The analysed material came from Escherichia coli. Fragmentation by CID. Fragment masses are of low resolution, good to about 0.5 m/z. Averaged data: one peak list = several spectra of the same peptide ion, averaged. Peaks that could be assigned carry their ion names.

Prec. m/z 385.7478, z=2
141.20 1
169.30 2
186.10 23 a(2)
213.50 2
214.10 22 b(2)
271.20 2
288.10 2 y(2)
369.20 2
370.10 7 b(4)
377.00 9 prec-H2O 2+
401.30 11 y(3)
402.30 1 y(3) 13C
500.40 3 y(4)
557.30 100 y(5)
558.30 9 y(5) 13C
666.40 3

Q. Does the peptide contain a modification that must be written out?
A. The answer is no.

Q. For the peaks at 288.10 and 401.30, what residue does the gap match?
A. Measured gap 113.20 versus residue mass 113.08: a match to leucine or isoleucine (L/I).

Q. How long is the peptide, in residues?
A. Number of residues: 7.

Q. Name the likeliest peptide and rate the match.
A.
1. NVGVLLR, confident, 98%

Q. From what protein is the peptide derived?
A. Elongation factor Tu 2 (tufB, P0CE48), residues 274 to 280 (shared; other genes: 1).

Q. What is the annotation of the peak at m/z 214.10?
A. m/z 214.10 = b(2); the first 2 residues (NV), charge 1+.

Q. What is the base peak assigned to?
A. The annotation at m/z 557.30 is y(5), which stands for the last 5 residues (GVLLR), charge 1+.

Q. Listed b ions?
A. b2 and b4.